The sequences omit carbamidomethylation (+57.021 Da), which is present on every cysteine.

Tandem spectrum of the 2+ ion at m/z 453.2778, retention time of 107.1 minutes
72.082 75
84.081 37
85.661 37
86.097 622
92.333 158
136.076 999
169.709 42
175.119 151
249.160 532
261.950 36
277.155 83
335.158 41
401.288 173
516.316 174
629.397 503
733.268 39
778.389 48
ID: YILDLLR (strong, 95%)
Elemental formula: C43H72N10O11
Monoisotopic mass: 904.5382 Da
Bond coverage: 4 of 6
Assignments: 86.097 (imm(L/I)) | 136.076 (imm(Y)) | 175.119 (y1) | 249.160 (a2) | 277.155 (b2) | 401.288 (y3) | 516.316 (y4) | 629.397 (y5)

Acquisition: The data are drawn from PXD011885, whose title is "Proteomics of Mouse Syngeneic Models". Sample origin: Mus musculus. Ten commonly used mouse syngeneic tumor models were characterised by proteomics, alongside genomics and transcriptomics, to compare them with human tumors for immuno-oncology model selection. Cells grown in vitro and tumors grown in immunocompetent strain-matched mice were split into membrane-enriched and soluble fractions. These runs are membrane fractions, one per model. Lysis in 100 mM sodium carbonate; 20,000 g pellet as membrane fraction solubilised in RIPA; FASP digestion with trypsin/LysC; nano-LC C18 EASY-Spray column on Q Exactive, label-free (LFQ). Experimental condition: strain: LLCsr; tumor type: lung cancer; extract: membrane-enriched fraction. The proteins underwent trypsin digestion. Recorded with HCD fragmentation (instrument: Q Exactive).